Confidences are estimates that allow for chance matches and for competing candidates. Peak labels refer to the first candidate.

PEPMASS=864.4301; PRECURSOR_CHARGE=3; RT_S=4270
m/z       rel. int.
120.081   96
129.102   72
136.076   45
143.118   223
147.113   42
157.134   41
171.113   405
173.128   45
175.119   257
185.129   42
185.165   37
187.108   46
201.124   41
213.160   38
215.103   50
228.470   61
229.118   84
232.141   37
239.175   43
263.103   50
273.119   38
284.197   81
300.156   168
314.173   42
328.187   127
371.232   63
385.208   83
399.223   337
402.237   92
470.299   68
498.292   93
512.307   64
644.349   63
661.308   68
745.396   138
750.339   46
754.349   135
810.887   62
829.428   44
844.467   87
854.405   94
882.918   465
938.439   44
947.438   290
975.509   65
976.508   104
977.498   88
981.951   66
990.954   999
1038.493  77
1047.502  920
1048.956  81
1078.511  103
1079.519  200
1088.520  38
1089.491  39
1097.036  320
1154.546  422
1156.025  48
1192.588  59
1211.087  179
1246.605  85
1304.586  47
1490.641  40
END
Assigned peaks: 143.118 [a2], 157.134 [internal-AL-CO], 171.113 [b2], 173.128 [internal-LS-CO], 175.119 [y1], 185.129 [internal-AL], 185.165 [internal-VL-CO], 187.108 [internal-DV-CO], 201.124 [internal-LS], 213.160 [internal-VL], 215.103 [internal-DV], 229.118 [internal-LD], 273.119 [y2-NH3], 284.197 [b3], 300.156 [internal-ALD], 328.187 [internal-LDV], 399.223 [b4], 470.299 [a5], 498.292 [b5], 661.308 [y13++], 754.349 [y14++], 810.887 [y15++], 854.405 [y16++], 882.918 [y17++], 938.439 [y18-H2O++], 947.438 [y18++], 981.951 [y19-H2O++], 990.954 [y19++], 1038.493 [y20-H2O++], 1047.502 [y20++], 1089.491 [y11-NH3], 1097.036 [y21++], 1154.546 [y22++], 1211.087 [y23++], 1246.605 [y24++], 1304.586 [y13-NH3]
Ranked matches: {"VALDVLSEGSIWSQESSAGTGRADR": "99%"}
Chemical formula: C108H175N33O41
Precursor error: +2.4 ppm
Matched intensity: 77%
Bonds covered: 13 of 24
Species: Homo sapiens
Observed mass: 2590.268 Da
Residues whose order the peaks leave open: S13-D24

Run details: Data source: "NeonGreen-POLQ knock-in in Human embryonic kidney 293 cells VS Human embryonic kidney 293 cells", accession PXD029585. Species of origin: Homo sapiens. Recorded for this sample: strain: HEK-293T; material: nuclear extract; extract: mNeonGreen-Trap immunoprecipitation. Digest: trypsin. MS/MS on Orbitrap Exploris 480, fragmentation by HCD.